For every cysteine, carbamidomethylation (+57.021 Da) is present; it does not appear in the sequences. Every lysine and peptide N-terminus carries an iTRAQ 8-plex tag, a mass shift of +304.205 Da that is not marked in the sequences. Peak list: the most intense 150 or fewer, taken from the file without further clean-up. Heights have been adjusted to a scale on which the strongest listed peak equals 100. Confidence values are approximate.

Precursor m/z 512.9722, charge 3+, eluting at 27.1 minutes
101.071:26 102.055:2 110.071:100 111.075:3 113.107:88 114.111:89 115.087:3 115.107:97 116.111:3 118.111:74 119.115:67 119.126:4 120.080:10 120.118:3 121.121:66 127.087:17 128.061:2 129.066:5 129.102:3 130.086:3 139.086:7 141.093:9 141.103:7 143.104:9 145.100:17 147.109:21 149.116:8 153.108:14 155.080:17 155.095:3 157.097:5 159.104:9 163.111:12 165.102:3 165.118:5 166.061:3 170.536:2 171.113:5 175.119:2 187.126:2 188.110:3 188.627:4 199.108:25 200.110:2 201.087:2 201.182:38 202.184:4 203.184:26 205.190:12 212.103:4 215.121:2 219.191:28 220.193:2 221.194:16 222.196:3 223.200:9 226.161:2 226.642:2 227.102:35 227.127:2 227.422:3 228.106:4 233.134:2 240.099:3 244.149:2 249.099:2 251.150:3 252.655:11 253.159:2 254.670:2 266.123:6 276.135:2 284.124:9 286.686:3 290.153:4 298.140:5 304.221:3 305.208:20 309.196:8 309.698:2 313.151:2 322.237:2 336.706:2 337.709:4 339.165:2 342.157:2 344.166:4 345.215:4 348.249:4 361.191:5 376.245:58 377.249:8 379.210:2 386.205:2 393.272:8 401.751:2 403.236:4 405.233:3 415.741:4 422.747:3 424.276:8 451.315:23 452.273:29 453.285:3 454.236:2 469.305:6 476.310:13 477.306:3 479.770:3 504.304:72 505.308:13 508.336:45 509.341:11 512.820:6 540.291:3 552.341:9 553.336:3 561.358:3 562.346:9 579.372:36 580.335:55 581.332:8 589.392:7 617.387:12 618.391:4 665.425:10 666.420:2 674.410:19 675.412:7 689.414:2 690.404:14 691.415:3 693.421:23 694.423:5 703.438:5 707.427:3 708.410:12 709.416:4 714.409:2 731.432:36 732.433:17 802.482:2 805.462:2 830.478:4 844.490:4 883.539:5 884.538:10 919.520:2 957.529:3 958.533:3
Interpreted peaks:
ion	m/z
immonium H	110.071
reporter ion	115.107
reporter ion	114.111
reporter ion	113.107
reporter ion	118.111
reporter ion	119.115
reporter ion	121.121
b2	580.335
y2	579.372
b1	452.273
immonium Q	101.071
b3	693.421
y1	451.315
whole tag	305.208
y3-NH3	690.404
a3	665.425
a2	552.341
y2-NH3	562.346
b3 isotope	694.423
b4^2+	415.741
b4	830.478
y4	844.490
y2-H2O	561.358
y3	707.427
immonium H isotope	111.075
y4^2+	422.747
reporter ion	120.118
reporter ion	116.111
b5^2+	479.770
a4	802.482
y1^2+	226.161
Peptide matches:
1) FQIHQQK	very likely, 90%
Mods: only the fixed ones; Molecular formula: C56[13C]14H113N19[15N]2O17; Bond coverage: 6 of 6; Stretches of unproven order: none
Probably co-isolated: AQLGGPEAGK, 3+, precursor 512.64. Ions: b2 504.304, y2 508.336, b3 617.387, b4 674.410, y4 708.410, b5 731.432, y5 805.462, b7 957.529

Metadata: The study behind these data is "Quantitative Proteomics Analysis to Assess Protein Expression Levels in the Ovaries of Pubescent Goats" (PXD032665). Species: Capra hircus. Sample conditions: strain: Anhui white goat; material: ovary; itraq mix: prepubertal and pubertal ovaries. Enzyme used for proteolysis: trypsin. Mass spectrometer used: Q Exactive HF.